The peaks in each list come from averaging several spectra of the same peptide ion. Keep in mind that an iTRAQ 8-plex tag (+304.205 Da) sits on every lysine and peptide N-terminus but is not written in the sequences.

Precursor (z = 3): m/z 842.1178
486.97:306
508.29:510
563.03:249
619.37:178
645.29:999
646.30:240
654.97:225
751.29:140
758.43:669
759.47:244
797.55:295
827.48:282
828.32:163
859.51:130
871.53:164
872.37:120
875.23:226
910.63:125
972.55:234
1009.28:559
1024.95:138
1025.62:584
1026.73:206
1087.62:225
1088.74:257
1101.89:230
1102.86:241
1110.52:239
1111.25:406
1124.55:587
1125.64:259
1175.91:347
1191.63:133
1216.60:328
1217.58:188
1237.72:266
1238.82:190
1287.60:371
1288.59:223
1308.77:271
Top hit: SLYELDVLAEDTILHWFR (confidence 99%)
Modified residues: only the fixed ones
Formula: C111[13C]7H178N27[15N]O33
Matched intensity: 78%
Cleavages seen: 13 of 17
Stretches of unproven order: S1-E4, W16-F17
Assigned peaks:
| m/z | ion |
|---|---|
| 486.97 | y7 2+ |
| 508.29 | y3 |
| 645.29 | y4 |
| 646.30 | y4 iso1 |
| 654.97 | b9 2+ |
| 758.43 | y5 |
| 759.47 | y5 iso1 |
| 797.55 | b4 |
| 827.48 | b12 2+ |
| 871.53 | y6 |
| 875.23 | b13-H2O 2+ |
| 910.63 | b5 |
| 972.55 | y7 |
| 1009.28 | b15 2+ |
| 1025.62 | b6 |
| 1026.73 | b6 iso1 |
| 1087.62 | y8 |
| 1124.55 | b7 |
| 1125.64 | b7 iso1 |
| 1175.91 | b17 2+ |
| 1216.60 | y9 |
| 1217.58 | y9 iso1 |
| 1237.72 | b8 |
| 1238.82 | b8 iso1 |
| 1287.60 | y10 |
| 1288.59 | y10 iso1 |
| 1308.77 | b9 |

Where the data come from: The origin of the sample is Arabidopsis thaliana. The fragments were produced by CID. Fragment masses are of low resolution, good to about 0.5 m/z.